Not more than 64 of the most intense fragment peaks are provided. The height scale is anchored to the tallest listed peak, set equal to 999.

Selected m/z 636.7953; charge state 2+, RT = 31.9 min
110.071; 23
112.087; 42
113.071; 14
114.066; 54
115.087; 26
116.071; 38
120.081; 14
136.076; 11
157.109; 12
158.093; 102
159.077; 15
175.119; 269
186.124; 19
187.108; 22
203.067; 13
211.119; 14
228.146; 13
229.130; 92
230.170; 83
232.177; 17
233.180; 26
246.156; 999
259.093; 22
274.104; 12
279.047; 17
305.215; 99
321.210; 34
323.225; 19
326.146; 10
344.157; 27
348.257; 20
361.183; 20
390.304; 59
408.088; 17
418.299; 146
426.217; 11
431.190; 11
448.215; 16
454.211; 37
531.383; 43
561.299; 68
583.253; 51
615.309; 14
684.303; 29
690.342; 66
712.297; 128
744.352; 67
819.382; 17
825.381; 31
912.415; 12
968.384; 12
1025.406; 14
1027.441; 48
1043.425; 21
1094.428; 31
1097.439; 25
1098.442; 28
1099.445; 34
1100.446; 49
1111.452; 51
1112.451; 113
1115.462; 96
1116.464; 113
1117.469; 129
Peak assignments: y1 +R (175.119), y2 +A (246.156), y3 +D (361.183), y4 +S (448.215), y5 +L (561.299), y6 +E (690.342), y7 +E (819.382), b1 +[TMTpro]-C[Methylthio] (454.211), b2 +E (583.253), b3 +E (712.297), b4 +L (825.381), b5 +S (912.415), b6 +D (1027.441), y1-H2O (157.109), y1-NH3 (158.093), y2-H2O (228.146), y2-NH3 (229.130), y3-NH3 (344.157), y4-NH3 (431.190), a1 (426.217), a3 (684.303), internal SD (203.067), internal EE (259.093), internal SDA (274.104), imm R-NH3 (112.087), whole tag (305.215)
Possible peptides:
1. [TMTpro]-C[Methylthio]EELSDAR - firm
Molecular formula: C44[13C]7H86N12[15N]2O19S2 | Monoisotopic mass: 1271.5811 Da | Precursor error: -3.9 ppm | Intensity explained: 59% | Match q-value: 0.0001 | Neutral mass: 1271.576 Da | Order taken from the database: none

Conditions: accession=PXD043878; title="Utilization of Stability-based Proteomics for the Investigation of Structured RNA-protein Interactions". Origin (species): Homo sapiens. Experimental condition: strain: LNCaP; material: nuclear lysate. The peptides result from digestion with trypsin. Run on Orbitrap Exploris 480, fragmented with HCD.